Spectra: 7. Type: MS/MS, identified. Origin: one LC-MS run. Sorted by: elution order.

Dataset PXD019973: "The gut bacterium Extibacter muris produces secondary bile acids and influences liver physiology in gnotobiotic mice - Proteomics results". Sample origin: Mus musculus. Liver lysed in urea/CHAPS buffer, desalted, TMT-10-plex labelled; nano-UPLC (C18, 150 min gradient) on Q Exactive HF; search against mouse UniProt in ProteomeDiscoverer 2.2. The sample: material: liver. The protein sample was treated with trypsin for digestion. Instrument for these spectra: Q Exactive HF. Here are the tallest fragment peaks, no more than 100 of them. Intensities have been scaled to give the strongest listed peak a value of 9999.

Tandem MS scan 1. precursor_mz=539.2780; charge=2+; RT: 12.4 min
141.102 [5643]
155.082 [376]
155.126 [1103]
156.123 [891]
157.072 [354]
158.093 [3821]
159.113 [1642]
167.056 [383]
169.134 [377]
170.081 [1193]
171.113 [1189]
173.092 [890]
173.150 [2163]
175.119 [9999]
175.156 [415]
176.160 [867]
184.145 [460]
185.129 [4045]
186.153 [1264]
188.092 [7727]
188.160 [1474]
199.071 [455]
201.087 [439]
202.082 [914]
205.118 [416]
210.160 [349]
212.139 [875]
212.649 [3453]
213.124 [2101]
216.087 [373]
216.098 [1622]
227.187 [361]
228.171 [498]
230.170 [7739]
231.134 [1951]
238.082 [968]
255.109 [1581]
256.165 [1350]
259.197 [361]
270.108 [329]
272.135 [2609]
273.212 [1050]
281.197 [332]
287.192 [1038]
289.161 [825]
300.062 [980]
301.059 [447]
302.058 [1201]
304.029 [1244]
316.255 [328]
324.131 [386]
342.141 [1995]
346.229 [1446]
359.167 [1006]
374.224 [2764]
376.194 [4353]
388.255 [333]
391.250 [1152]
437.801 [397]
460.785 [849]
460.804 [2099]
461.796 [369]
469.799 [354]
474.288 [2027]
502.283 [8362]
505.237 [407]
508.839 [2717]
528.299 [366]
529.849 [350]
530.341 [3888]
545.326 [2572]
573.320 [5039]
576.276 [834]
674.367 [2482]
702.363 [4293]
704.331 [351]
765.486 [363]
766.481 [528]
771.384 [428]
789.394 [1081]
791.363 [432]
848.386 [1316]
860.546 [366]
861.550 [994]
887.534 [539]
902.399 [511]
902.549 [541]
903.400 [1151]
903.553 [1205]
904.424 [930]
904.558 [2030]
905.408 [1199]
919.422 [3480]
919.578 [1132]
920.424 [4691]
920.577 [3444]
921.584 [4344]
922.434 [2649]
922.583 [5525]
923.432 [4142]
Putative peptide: [TMT6plex]-GSQAESNR, 99%
Explained intensity: 36% | Bond coverage: 7 of 7
Fragment ions: 175.119 [y1]; 502.283 [b3]; 230.170 [whole tag]; 573.320 [b4]; 376.194 [y3]; 702.363 [b5]; 158.093 [y1-NH3]; 374.224 [b2]; 272.135 [y2-NH3]; 545.326 [a4]; 674.367 [a5]; 474.288 [a3]; 346.229 [a2]; 789.394 [b6]; 287.192 [b1]; 359.167 [y3-NH3]; 576.276 [y5]; 289.161 [y2]; 791.363 [y7]; 771.384 [b6-H2O]; 505.237 [y4]; 259.197 [a1]; 704.331 [y6]

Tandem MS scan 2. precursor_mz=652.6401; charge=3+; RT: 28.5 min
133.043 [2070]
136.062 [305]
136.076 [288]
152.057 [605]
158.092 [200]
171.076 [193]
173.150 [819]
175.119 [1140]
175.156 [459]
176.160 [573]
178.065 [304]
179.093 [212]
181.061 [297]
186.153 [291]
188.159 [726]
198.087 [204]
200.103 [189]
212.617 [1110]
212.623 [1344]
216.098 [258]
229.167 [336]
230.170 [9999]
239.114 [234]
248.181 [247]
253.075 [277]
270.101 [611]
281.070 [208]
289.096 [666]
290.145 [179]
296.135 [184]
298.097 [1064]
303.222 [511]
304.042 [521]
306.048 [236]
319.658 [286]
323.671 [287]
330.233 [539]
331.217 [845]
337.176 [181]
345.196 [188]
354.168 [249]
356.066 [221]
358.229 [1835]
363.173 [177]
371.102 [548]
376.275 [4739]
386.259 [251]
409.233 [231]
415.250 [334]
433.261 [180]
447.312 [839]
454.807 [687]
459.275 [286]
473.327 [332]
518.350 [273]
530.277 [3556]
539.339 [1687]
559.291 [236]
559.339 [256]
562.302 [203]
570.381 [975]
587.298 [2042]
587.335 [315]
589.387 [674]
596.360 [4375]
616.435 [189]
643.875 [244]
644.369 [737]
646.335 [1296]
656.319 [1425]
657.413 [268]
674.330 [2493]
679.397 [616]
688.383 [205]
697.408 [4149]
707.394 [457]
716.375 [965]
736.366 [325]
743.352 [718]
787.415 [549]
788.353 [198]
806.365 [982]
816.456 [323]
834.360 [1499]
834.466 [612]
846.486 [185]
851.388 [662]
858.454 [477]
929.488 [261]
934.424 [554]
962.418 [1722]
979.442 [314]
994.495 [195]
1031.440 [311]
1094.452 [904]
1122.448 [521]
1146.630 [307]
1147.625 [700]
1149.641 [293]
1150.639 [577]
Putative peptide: [TMT6plex]-QGDGSC[Carbamidomethyl]QC[Carbamidomethyl]HTGYK[TMT6plex], 99%
Explained intensity: 64% | Bond coverage: 12 of 12
Fragment ions: 230.170 [whole tag]; 376.275 [y1]; 596.360 [y3]; 697.408 [y4]; 530.277 [b3]; 674.330 [b5]; 133.043 [C(cam) immonium]; 587.298 [b4]; 358.229 [b1]; 962.418 [b7]; 539.339 [y2]; 834.360 [b6]; 656.319 [b5-H2O]; 646.335 [a5]; 298.097 [C[Carbamidomethyl]H internal]; 806.365 [a6]; 1094.452 [a8]; 289.096 [C[Carbamidomethyl]Q internal]; 679.397 [y4-H2O]; 834.466 [y5]; 270.101 [C[Carbamidomethyl]H-CO internal]; 934.424 [a7]; 330.233 [a1]; 1122.448 [b8]; 415.250 [b2]; 816.456 [y5-H2O]; 136.076 [Y immonium]; 239.114 [HT internal]; 994.495 [y6]; 296.135 [HTG internal]

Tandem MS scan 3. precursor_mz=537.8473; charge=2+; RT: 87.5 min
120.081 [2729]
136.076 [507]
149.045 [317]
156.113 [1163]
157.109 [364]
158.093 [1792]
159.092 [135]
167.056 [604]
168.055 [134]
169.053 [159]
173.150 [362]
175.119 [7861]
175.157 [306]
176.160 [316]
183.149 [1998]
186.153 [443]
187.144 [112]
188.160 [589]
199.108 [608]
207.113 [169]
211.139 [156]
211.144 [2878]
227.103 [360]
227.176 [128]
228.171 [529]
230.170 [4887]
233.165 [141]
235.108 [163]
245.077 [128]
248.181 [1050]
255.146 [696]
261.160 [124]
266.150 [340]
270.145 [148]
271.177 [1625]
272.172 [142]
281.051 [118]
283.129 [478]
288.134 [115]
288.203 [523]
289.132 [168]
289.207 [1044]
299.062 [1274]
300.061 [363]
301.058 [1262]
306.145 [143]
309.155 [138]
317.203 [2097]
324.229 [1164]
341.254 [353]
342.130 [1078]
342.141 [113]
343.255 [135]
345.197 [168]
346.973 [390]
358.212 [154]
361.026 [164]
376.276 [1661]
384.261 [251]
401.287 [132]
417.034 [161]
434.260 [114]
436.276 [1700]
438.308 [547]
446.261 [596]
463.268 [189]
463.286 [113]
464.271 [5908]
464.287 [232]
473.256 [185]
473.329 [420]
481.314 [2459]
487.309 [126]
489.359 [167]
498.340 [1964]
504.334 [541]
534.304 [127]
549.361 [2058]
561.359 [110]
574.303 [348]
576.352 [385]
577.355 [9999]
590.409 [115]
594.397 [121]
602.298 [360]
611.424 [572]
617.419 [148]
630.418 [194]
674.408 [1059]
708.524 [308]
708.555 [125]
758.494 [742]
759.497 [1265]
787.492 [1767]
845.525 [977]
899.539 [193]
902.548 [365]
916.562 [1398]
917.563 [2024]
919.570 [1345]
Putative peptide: [TMT6plex]-SFLPLLR, 99%
Explained intensity: 67% | Bond coverage: 6 of 6
Fragment ions: 577.355 [b3]; 175.119 [y1]; 464.271 [b2]; 230.170 [whole tag]; 211.144 [LP internal]; 120.081 [F immonium]; 481.314 [y4-NH3]; 317.203 [b1]; 549.361 [a3]; 183.149 [LP-CO internal]; 498.340 [y4]; 158.093 [y1-NH3]; 787.492 [b5]; 436.276 [a2]; 271.177 [y2-NH3]; 759.497 [a5]; 324.229 [LPL internal]; 674.408 [b4]; 289.207 [a1]; 758.494 [y6]; 446.261 [b2-H2O]; 611.424 [y5]; 288.203 [y2]; 157.109 [y1-H2O]; 384.261 [y3-NH3]; 358.212 [FLP internal]; 233.165 [FL-CO internal]; 401.287 [y3]; 227.176 [LL internal]; 261.160 [FL internal]; 594.397 [y5-NH3]

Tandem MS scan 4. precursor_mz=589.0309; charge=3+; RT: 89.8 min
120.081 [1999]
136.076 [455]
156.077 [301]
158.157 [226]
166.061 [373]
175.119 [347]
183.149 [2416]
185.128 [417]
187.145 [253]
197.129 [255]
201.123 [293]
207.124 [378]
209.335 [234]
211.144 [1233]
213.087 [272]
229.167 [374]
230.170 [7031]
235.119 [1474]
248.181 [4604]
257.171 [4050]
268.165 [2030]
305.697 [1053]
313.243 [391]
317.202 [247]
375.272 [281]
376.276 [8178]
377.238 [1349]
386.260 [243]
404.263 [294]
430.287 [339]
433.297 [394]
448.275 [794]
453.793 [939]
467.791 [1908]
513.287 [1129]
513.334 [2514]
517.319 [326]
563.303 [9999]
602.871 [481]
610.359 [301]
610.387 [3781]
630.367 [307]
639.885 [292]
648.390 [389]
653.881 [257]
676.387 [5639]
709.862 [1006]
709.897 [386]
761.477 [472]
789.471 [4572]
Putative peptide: [TMT6plex]-FADILPLGVPHK[TMT6plex], 99%
Explained intensity: 77% | Bond coverage: 8 of 11
Fragment ions: 563.303 [b3]; 376.276 [y1]; 230.170 [whole tag]; 676.387 [b4]; 789.471 [b5]; 257.171 [y2++]; 610.387 [y3]; 513.334 [y2]; 183.149 [LP-CO internal]; 268.165 [PLG internal]; 120.081 [F immonium]; 235.119 [PH internal]; 377.238 [b1]; 211.144 [LP internal]; 305.697 [y3++]; 448.275 [b2]; 761.477 [a5]; 648.390 [a4]; 207.124 [PH-CO internal]; 197.129 [VP internal]

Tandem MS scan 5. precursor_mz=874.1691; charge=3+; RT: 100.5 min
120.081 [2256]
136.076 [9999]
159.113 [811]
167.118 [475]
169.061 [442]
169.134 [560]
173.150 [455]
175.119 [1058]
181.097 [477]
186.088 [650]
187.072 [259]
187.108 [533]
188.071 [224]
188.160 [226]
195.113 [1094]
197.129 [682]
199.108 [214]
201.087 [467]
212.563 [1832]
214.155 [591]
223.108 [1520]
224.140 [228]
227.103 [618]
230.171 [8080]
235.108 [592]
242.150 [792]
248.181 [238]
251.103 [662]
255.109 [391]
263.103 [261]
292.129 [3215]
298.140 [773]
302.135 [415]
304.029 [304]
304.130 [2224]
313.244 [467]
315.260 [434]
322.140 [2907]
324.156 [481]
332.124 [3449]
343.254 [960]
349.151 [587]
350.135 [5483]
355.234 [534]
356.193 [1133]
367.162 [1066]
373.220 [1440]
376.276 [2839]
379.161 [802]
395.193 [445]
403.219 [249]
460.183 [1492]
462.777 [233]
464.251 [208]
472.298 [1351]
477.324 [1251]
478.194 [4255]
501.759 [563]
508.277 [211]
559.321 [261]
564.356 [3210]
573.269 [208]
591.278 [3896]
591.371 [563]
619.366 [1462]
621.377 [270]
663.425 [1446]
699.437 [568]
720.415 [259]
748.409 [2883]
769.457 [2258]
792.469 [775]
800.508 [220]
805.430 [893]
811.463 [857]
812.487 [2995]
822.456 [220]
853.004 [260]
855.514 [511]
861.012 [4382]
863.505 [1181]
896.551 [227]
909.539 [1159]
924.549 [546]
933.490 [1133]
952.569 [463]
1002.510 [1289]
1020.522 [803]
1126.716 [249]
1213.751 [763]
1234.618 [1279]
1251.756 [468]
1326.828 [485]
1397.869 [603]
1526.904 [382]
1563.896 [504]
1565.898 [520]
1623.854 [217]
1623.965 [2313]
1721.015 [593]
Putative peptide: [Acetyl]-GSYQLLVPPPEALSK[TMT6plex]PLSVPTR, 99%
Explained intensity: 65% | Bond coverage: 16 of 21
Fragment ions: 136.076 [Y immonium]; 230.171 [whole tag]; 350.135 [b3]; 861.012 [y14++]; 478.194 [b4]; 591.278 [b5]; 332.124 [b3-H2O]; 292.129 [YQ internal]; 812.487 [y13++]; 322.140 [a3]; 1623.965 [y13]; 769.457 [y7]; 223.108 [SY-CO internal]; 460.183 [b4-H2O]; 373.220 [y3]; 909.539 [y15++]; 356.193 [y3-NH3]; 195.113 [PP internal]; 175.119 [y1]; 159.113 [SV-CO internal]; 379.161 [SYQ internal]; 242.150 [QL internal]; 298.140 [PEA internal]; 1213.751 [y9]; 197.129 [VP internal]; 251.103 [SY internal]; 227.103 [PE internal]; 1397.869 [y11]; 1721.015 [y14]; 214.155 [QL-CO internal]; 699.437 [y11++]; 169.134 [VP-CO internal]; 355.234 [QLL internal]; 187.108 [SV internal]; 855.514 [PEALSK[TMT6plex] internal]; 1326.828 [y10]; 324.156 [PPE internal]; 181.097 [PT-H2O internal]; 167.118 [PP-CO internal]; 201.087 [EA internal]; 395.193 [PPEA internal]; 169.061 [b2-H2O]; 1526.904 [y12]; 559.321 [y5]; 187.072 [b2]; 1126.716 [y8]; 199.108 [PT internal]; 508.277 [PPEAL internal]; 573.269 [b5-H2O]

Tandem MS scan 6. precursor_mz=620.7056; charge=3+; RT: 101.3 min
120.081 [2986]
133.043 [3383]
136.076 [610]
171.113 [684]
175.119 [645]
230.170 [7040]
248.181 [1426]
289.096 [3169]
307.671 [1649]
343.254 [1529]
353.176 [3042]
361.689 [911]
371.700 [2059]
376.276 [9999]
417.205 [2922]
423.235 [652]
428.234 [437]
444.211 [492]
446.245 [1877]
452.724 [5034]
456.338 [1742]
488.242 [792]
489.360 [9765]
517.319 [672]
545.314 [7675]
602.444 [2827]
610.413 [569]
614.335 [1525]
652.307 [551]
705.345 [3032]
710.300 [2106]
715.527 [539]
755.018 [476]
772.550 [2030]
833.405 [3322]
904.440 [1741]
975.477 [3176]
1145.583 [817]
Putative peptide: [TMT6plex]-ESVC[Carbamidomethyl]QAALGLILK[TMT6plex], 99%
Explained intensity: 66% | Bond coverage: 11 of 12
Fragment ions: 376.276 [y1]; 489.360 [y2]; 545.314 [b3]; 230.170 [whole tag]; 133.043 [C(cam) immonium]; 833.405 [b5]; 975.477 [b7]; 289.096 [C[Carbamidomethyl]Q internal]; 705.345 [b4]; 602.444 [y3]; 772.550 [y5]; 446.245 [b2]; 904.440 [b6]; 1145.583 [b9]; 171.113 [LG internal]; 517.319 [a3]; 715.527 [y4]; 428.234 [b2-H2O]

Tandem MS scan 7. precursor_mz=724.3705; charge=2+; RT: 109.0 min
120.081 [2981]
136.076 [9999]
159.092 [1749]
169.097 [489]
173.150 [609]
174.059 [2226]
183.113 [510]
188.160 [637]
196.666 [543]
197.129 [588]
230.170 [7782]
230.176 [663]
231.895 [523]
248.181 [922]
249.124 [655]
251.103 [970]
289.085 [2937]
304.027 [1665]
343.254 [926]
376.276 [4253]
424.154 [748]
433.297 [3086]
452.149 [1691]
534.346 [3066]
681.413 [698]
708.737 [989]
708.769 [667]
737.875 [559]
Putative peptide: [Acetyl]-MDYLTTFTGK[TMT6plex], 99%
Explained intensity: 76% | Bond coverage: 7 of 9
Fragment ions: 136.076 [Y immonium]; 230.170 [whole tag]; 376.276 [y1]; 433.297 [y2]; 534.346 [y3]; 120.081 [F immonium]; 289.085 [b2]; 174.059 [b1]; 452.149 [b3]; 424.154 [a3]; 681.413 [y4]; 249.124 [TF internal]